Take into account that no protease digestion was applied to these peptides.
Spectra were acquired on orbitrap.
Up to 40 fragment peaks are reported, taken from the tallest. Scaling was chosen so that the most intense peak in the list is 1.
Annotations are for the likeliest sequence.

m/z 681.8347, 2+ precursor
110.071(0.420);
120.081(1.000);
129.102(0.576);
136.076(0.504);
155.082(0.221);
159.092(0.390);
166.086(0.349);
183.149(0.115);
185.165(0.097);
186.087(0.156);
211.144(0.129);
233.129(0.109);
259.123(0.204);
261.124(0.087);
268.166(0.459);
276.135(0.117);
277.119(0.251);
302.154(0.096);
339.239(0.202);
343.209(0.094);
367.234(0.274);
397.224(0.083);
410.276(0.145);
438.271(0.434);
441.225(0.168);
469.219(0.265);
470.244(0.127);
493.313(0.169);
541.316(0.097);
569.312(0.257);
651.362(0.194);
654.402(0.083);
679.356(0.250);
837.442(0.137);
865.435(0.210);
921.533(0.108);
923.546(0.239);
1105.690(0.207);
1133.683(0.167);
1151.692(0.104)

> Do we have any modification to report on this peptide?
No, nothing to report.

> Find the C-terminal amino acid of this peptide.
F, phenylalanine.

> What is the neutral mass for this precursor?
Evaluating 2 × (m/z − 1.00728) gives 1361.655 Da.

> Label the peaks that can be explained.
166.086 is y1 +F, 261.124 is b2 +PY, 469.219 is b4 +AH, 679.356 is b6 +PL, 865.435 is b7 +W, 276.135 is y2-H2O, 277.119 is y2-NH3, 233.129 is a2, 441.225 is a4, 651.362 is a6, 837.442 is a7, 183.149 is int PL-CO, 186.087 is int GQ, 211.144 is int PL, 397.224 is int PLW, 110.071 is immonium H, 120.081 is immonium F, 136.076 is immonium Y, 159.092 is immonium W

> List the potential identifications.
PYAHPLWFGQF
Estimated probability: 99%

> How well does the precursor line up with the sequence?
Calc. m/z 681.8351, error -0.6 ppm.

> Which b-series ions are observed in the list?
b2, b4, b6 and b7.

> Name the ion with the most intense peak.
The peak at m/z 120.081 is assigned to immonium F, which represents the immonium ion of phenylalanine.